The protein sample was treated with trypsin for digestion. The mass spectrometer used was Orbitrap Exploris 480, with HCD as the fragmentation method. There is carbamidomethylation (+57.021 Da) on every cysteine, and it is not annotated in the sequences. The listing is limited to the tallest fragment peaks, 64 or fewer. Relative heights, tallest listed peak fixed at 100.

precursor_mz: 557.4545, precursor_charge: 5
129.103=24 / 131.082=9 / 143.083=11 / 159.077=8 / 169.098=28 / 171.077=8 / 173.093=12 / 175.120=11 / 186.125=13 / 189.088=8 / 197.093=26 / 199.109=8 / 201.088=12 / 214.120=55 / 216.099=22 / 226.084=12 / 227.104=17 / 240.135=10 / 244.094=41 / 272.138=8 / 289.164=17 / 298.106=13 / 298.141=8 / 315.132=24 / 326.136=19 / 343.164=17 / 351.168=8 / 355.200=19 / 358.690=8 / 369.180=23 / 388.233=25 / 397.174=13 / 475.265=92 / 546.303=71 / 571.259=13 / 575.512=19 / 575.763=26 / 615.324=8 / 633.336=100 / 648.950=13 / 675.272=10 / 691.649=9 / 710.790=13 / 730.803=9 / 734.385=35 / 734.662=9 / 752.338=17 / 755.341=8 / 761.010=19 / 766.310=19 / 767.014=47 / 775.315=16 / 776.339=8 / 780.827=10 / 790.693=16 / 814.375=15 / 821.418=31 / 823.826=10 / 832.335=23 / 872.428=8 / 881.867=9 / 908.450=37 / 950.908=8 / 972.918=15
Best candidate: VNEAAPEKPQDDSGTAGGISSTSASVNR with a calcium ion in place of two protons (+37.947 Da) (unlocalised) [90%]
Measured neutral mass: 2782.236 Da
Annotated peaks: GT-CO internal = 131.082 | AA internal = 143.083 | GT internal = 159.077 | AP internal = 169.098 | ST-H2O internal = 171.077 | TA internal = 173.093 | y1 = 175.120 | a2 = 186.125 | ST internal = 189.088 | b2-NH3 = 197.093 | PE-CO internal = 199.109 | EA internal = 201.088 | b2 = 214.120 | NE-CO internal = 216.099 | NE-H2O internal = 226.084 | PE internal = 227.104 | AAP internal = 240.135 | NE internal = 244.094 | y2-NH3 = 272.138 | y2 = 289.164 | APE internal = 298.141 | NEA internal = 315.132 | b3-NH3 = 326.136 | b3 = 343.164 | PEK internal = 355.200 | y7-H2O++ = 358.690 | EAAP internal = 369.180 | y3 = 388.233 | b4-NH3 = 397.174 | y4 = 475.265 | y5 = 546.303 | y6-H2O = 615.324 | y6 = 633.336 | y21+++ = 691.649 | y7 = 734.385 | y22+++ = 734.662 | y23+++ = 767.014 | y24+++ = 790.693 | y25+++ = 814.375 | y8 = 821.418 | b18++ = 881.867 | y9 = 908.450 | y20++ = 972.918